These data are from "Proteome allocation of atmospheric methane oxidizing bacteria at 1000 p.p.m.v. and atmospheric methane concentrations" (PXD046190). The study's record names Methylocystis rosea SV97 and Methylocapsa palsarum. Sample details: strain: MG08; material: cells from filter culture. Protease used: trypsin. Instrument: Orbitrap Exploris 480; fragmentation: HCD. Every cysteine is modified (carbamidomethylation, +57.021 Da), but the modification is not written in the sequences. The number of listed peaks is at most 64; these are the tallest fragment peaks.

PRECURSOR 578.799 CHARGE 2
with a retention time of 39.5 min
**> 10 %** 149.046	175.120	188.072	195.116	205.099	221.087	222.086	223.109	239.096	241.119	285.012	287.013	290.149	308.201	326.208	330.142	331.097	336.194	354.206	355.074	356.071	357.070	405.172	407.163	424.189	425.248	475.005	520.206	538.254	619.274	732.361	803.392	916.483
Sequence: (ac)-PTIALVDDDR - very strong
Modified residues: acetylation on the N-terminus
Molecular formula: C49H81N13O19
Bond coverage: 8 of 9
Neutral mass: 1155.583 Da
Order not fixed by the main ion series: P1-T2
Fragment assignments: y7 803.392, b2 241.119, y6 732.361, y5 619.274, b3-H2O 336.194, b2-H2O 223.109, y2 290.149, b3 354.206, y1 175.120, b4 425.248, y8 916.483, y3 405.172, y4 520.206, a3 326.208